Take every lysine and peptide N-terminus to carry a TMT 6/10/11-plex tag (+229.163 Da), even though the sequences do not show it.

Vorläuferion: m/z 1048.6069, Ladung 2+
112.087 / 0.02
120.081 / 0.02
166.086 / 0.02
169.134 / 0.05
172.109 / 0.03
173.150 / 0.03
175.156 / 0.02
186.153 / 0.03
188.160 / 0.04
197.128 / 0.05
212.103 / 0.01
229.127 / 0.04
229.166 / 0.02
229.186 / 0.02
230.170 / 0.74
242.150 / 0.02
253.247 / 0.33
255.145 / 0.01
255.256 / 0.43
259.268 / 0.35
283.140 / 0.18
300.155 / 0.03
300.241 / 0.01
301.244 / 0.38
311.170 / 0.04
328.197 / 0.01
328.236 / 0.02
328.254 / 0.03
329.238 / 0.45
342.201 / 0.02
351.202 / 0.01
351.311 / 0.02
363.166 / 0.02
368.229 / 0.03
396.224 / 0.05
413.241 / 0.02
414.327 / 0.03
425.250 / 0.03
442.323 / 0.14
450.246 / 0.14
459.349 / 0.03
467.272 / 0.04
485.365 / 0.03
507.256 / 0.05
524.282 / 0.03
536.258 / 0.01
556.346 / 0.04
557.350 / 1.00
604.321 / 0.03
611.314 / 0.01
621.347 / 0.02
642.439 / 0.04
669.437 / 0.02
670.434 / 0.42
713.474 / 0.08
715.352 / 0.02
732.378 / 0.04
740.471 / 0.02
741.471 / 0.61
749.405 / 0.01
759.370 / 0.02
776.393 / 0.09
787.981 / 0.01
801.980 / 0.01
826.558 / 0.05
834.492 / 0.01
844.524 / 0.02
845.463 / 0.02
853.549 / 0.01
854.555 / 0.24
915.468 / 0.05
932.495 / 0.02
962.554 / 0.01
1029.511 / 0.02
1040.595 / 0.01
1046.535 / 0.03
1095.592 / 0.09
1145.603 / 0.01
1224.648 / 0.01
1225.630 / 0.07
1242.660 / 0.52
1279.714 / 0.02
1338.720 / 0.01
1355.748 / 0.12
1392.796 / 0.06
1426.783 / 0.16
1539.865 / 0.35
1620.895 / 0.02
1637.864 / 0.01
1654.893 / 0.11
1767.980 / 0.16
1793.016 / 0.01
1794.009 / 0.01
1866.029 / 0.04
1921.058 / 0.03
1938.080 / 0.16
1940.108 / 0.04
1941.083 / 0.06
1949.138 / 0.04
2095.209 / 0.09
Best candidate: VLDLAIPVNRPGQLQSF, probability 50% or VLDLAIPVNRPGQIQSF, probability 50%
Measured neutral mass: 2095.199 Da
Interpreted peaks (best match):
ion	m/z
b3	557.350
intact tag	230.170
b5	741.471
y11	1242.660
b1	329.238
b4	670.434
a1	301.244
y14	1539.865
b6	854.555
int PGQ	283.140
y13	1426.783
y16	1767.980
b2	442.323
y12	1355.748
y15	1654.893
y7	776.393
a5	713.474
y11-17	1225.630
y8-17	915.468
a6	826.558
int PV	197.128
int PGQL	396.224
int PV-28	169.134
int PVNR	467.272
int PVN	311.170
a4	642.439
int PGQLQ	524.282
y9	1046.535
int DLA	300.155
a2	414.327
int PVNRPG	621.347
y9-17	1029.511
y1	166.086
y7-17	759.370
int LDL	342.201
int LDLA	413.241
y8	932.495
y3-18	363.166
imm. R-17	112.087
int QL	242.150
imm. F	120.081
b13^2+	801.980
y15-17	1637.864
y12-17	1338.720
y11-18	1224.648
int PGQLQS	611.314
y10	1145.603

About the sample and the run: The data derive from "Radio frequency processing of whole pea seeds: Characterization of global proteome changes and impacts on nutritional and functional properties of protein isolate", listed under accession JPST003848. The biological material was derived from Lathyrus oleraceus subsp. oleraceus. Experimental condition: material: seed protein isolate. Protease for the digest: trypsin. Instrument used: Q Exactive.